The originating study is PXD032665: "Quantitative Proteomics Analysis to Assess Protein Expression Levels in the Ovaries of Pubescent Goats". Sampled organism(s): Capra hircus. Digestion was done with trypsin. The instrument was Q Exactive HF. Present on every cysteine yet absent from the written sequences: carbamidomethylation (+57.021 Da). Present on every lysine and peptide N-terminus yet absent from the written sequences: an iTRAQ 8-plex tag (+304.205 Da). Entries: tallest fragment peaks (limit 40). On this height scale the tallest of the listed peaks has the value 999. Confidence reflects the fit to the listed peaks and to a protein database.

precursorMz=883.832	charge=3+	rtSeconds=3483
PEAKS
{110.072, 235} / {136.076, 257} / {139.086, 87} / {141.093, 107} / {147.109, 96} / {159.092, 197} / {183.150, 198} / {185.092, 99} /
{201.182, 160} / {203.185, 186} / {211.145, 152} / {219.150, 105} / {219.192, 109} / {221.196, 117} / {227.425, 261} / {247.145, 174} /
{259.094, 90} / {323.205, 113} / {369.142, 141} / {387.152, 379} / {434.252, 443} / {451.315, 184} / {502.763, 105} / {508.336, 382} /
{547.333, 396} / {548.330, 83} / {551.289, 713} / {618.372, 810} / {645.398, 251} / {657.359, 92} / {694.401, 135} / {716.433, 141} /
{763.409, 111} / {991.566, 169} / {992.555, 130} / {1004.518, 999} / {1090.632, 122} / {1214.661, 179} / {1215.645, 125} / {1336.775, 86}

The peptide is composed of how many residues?
A total of 20 residues.

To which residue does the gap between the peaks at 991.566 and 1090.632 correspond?
The residue mass of valine (V) is 99.068, which matches the gap of 99.066.

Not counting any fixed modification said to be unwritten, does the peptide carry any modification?
No, none.

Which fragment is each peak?
451.315 [y1], 508.336 [y2], 645.398 [y3], 323.205 [y3²⁺], 716.433 [y4], 991.566 [y7], 1090.632 [y8], 1336.775 [y10], 434.252 [b1], 547.333 [b2], 618.372 [b3], 1004.518 [b7], 1214.661 [b9], 183.150 [internal PI-CO], 185.092 [internal PS], 211.145 [internal PI], 219.150 [internal VF-CO], 247.145 [internal VF], 387.152 [internal PSSD], 110.072 [H immonium]

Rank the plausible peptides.
ELAPSSDPIVFVVGAFAHGK, 99%